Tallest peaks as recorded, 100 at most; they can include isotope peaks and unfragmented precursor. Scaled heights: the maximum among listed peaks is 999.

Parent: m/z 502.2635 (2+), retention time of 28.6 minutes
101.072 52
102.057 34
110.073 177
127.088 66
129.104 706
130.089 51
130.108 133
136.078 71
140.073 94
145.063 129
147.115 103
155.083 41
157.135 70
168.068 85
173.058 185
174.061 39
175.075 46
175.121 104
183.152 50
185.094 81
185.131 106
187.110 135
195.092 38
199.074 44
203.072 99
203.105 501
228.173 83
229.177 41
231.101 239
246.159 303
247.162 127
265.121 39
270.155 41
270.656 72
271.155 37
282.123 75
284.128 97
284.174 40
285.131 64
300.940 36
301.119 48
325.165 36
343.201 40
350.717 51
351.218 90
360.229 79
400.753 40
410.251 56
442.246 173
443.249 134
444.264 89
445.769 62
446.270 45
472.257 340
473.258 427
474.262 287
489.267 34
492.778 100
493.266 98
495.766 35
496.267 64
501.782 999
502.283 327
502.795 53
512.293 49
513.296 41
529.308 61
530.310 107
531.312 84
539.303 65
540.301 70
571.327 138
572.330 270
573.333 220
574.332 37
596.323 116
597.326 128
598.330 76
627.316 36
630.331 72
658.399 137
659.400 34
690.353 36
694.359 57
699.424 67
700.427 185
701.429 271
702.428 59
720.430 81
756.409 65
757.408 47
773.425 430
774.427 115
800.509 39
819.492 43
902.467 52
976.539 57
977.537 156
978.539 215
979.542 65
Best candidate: TEDGQLNVK
Certainty: very high, 99%
PTMs: none | Precursor error: +14.2 ppm | Explained intensity: 23% | Backbone bonds with an ion: 5 of 8 | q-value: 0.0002 | Residues whose order the peaks leave open: G4-L6, N7-V8
Ions assigned: 147.115 (y1), 360.229 (y3), 658.399 (y6), 773.425 (y7), 902.467 (y8), 231.101 (b2), 129.104 (y1-H2O), 130.089 (y1-NH3), 228.173 (y2-H2O), 343.201 (y3-NH3), 203.105 (a2), 101.072 (immonium Q), 102.057 (immonium E), 130.108 (y1-H2O iso1), 659.400 (y6 iso1), 774.427 (y7 iso1)
Likely co-fragmented peptide: DSVKVPEAR [z=2] - 175.121 (y1), 246.159 (y2), 472.257 (y4), 529.308 (b5), 571.327 (y5), 699.424 (y6)

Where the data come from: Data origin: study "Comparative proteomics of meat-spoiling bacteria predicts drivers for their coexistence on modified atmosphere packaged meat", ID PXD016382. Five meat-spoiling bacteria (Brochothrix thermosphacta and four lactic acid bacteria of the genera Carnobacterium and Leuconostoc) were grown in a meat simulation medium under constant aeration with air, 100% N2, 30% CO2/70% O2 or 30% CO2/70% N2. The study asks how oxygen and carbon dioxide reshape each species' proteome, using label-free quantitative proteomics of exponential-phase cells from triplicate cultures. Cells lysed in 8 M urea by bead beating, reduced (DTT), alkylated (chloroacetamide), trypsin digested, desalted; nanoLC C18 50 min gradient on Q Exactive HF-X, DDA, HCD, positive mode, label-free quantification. Sample conditions: material: bacterial cells; medium: meat simulation medium; time: exponential growth phase. Proteins were cut into peptides with trypsin. Fragmentation was carried out by HCD, with Q Exactive HF-X as the instrument.